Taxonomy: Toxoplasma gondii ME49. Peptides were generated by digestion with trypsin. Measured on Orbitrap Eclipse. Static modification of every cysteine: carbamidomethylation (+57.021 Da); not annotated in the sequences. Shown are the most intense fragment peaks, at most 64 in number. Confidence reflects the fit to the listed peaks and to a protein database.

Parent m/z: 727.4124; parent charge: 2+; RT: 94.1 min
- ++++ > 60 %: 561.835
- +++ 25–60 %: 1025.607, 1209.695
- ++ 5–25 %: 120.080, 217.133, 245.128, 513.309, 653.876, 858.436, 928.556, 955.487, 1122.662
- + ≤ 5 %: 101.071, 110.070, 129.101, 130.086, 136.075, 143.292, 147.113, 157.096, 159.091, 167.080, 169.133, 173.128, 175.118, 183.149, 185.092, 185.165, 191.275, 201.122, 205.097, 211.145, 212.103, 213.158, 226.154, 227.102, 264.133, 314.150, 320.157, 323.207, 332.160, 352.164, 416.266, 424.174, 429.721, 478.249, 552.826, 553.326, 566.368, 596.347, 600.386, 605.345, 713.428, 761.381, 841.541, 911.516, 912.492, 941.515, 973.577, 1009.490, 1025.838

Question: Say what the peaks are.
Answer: y1+ (175.12), y3+ (416.27), y5+ (600.39), y8+ (928.56), y9+ (1025.61), y9++ (513.31), y10+ (1122.66), y10++ (561.84), y11+ (1209.70), y11++ (605.35), y12++ (653.88), b2+ (245.13), b3+ (332.16), y10-H2O++ (552.83), y10-NH3++ (553.33), y11-H2O++ (596.35), b3-H2O+ (314.15), a2+ (217.13), int. PS-CO (157.10), int. PS-H2O (167.08), int. SL-CO (173.13), int. PS (185.09), int. SL (201.12), Imm-Q (101.07), Imm-F (120.08)

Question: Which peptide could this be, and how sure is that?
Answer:
- FPSPPSLQALLQR 0.99

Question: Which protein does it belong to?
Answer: Nucleolar protein 9 (TGME49_266400, S8EZ45), residues 336 to 348.